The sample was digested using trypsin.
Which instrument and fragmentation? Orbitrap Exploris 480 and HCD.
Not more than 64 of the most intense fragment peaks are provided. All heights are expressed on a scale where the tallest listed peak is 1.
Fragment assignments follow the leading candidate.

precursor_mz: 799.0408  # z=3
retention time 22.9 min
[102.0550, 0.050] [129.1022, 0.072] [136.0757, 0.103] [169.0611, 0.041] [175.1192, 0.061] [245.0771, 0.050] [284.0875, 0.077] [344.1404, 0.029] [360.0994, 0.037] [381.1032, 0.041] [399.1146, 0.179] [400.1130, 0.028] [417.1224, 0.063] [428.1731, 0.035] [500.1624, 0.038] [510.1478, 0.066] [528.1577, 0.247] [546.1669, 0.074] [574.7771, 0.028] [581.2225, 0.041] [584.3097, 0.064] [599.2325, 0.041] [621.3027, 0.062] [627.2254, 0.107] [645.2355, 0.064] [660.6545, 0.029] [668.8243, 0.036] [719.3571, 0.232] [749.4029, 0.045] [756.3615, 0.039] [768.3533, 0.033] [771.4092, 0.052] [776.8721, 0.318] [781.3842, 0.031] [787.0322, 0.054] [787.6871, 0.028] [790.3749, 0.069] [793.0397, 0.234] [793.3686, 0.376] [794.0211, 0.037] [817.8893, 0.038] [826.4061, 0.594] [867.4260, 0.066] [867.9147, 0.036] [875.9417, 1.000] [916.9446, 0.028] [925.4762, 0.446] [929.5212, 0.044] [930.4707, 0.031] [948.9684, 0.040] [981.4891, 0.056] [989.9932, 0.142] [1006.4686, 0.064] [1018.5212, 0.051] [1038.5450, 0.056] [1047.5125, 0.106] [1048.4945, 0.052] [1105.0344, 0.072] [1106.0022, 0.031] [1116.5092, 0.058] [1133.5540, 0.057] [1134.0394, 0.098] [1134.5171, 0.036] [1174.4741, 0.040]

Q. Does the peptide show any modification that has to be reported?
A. No, none to report.

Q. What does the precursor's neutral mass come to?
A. It comes to 2394.101 Da, via (m/z − 1.00728) × 3.

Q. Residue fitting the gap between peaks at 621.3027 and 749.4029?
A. The distance between the peaks is 128.1002, which fits the residue mass of lysine (K), 128.0950.

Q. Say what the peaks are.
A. a1 102.0550, immonium Y 136.0757, b2-H2O 169.0611, y1 175.1192, internal DE 245.0771, b3-H2O 284.0875, b4-H2O 399.1146, b4 417.1224, b5-H2O 528.1577, b5 546.1669, y5 621.3027, b6-H2O 627.2254, b6 645.2355, y11²⁺ 719.3571, y6 749.4029, y12-NH3²⁺ 768.3533, y12²⁺ 776.8721, parent-H2O³⁺ 793.0397, parent-NH3³⁺ 793.3686, y13-NH3²⁺ 817.8893, y13²⁺ 826.4061, y14-NH3²⁺ 867.4260, y14²⁺ 875.9417, y15²⁺ 925.4762, y16-NH3²⁺ 981.4891, y16²⁺ 989.9932, y17²⁺ 1047.5125, y18²⁺ 1105.0344

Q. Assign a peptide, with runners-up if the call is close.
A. EGDDEVVVDTMRYHKSEMVR [99%]

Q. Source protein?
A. 3-isopropylmalate dehydrogenase (leuB, B2UQ84), residues 156 to 175.